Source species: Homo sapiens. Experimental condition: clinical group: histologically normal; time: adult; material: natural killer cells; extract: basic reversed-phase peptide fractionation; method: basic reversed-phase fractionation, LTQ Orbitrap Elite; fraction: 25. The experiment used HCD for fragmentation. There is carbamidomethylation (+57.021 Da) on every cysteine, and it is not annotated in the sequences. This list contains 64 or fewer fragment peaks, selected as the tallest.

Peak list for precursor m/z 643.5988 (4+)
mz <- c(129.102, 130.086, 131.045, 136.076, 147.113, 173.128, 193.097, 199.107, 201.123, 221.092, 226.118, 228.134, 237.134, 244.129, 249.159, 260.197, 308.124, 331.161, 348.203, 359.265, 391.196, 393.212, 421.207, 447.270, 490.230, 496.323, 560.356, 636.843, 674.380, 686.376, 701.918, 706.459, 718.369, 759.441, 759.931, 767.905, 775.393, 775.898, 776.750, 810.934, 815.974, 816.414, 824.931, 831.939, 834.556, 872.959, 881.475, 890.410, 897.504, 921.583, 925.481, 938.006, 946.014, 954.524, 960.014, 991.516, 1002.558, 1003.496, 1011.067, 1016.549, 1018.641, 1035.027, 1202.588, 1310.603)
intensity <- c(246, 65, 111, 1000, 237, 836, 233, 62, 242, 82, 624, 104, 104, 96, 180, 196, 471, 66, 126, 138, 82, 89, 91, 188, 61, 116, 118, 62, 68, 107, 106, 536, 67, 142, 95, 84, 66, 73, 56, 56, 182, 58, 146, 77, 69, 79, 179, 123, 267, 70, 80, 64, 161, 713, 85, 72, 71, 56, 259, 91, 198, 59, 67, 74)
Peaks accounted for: 147.113 (y1), 260.197 (y2), 359.265 (y3), 496.323 (y4), 706.459 (y6), 834.556 (y7), 921.583 (y8), 1018.641 (y9), 701.918 (y12++), 815.974 (y14++), 897.504 (y15++), 954.524 (y16++), 1011.067 (y17++), 674.380 (y17+++), 776.750 (y20+++), 131.045 (b1), 244.129 (b2), 331.161 (b3), 129.102 (y1-H2O), 130.086 (y1-NH3), 946.014 (y16-NH3++), 1002.558 (y17-NH3++), 226.118 (b2-H2O), 173.128 (LS-CO internal), 193.097 (GY-CO internal), 201.123 (LS internal), 221.092 (GY internal), 228.134 (IN internal), 237.134 (HV internal), 308.124 (SGY internal), 348.203 (PLH internal), 391.196 (YIN internal), 421.207 (LSGY internal), 447.270 (PLHV internal), 560.356 (PLHVI internal), 136.076 (Imm-Y)
Match: (carb)-SLSGYINYLDRNNPSKPLHVIK
Conf.: 99%
Could also be: none close
Modifications: carbamylation on the N-terminus
Formula: C115H183N33O34
Protein match: WD repeat-containing protein 1 (WDR1, O75083)
Measured neutral mass: 2570.366 Da
Order taken from the database: G4-Y5, L9-D10, R11-N13, P17-L18